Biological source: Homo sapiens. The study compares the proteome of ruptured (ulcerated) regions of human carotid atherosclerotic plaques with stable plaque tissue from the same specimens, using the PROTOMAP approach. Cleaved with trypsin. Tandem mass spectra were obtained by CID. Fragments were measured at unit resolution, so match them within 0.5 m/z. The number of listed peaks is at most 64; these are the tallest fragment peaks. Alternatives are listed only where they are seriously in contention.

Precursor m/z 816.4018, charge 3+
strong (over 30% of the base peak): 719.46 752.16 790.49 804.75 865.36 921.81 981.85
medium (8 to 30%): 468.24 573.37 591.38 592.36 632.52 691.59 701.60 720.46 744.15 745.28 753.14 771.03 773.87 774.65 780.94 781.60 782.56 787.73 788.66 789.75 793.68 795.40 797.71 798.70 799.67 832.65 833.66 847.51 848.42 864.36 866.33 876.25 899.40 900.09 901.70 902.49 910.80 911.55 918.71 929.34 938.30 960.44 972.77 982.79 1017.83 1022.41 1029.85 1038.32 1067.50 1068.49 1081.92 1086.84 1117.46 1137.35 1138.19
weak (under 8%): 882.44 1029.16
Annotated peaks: 573.37 is b6 or y4-18, 591.38 is y4, 592.36 is y4 13C, 719.46 is y5, 720.46 is y5 13C, 752.16 is b14^2, 773.87 is y12^2, 832.65 is y6, 833.66 is y6 13C, 865.36 is b16^2, 901.70 is b9, 929.34 is b17^2 or y15-18^2, 938.30 is y15^2, 981.85 is y16^2, 1022.41 is b18^2, 1029.16 is y17-18^2, 1038.32 is y17^2, 1081.92 is y18^2, 1086.84 is b19^2, 1117.46 is y19^2, 1137.35 is b20^2
Rank 1: DVASLSSQLQDTQELLQE(+57.02)ETR [0.45]; else DVASLSSQLQDTQELLQEE(+57.02)TR [0.30]